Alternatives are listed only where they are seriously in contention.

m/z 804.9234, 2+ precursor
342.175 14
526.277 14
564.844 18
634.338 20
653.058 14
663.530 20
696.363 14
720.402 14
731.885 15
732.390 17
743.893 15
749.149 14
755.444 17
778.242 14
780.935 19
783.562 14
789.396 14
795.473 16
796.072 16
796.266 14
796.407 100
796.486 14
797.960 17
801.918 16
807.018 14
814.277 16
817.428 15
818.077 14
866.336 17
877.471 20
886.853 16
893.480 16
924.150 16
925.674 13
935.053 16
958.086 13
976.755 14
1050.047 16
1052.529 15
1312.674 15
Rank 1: NGGILNYMIRKMAQ (very likely)
Bond coverage: 4 of 13; Source protein: Cytoplasmic aconitate hydratase (Aco1, P28271); Organism: Mus musculus; Observed mass: 1607.832 Da; Residues the ladder does not order: N1-I4, L5-Y7, M8-M12
Assigned peaks:
- 877.471: y7
- 634.338: y10(2+)
- 342.175: b4
- 696.363: b12(2+)
- 731.885: b13(2+)
- 796.407: prec-NH3(2+)
- 732.390: b13(2+) M+1

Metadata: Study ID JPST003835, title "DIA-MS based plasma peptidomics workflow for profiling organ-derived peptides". Biological source: Mus musculus. No protease step here; the peptides were measured undigested. Instrument of acquisition: timsTOF HT.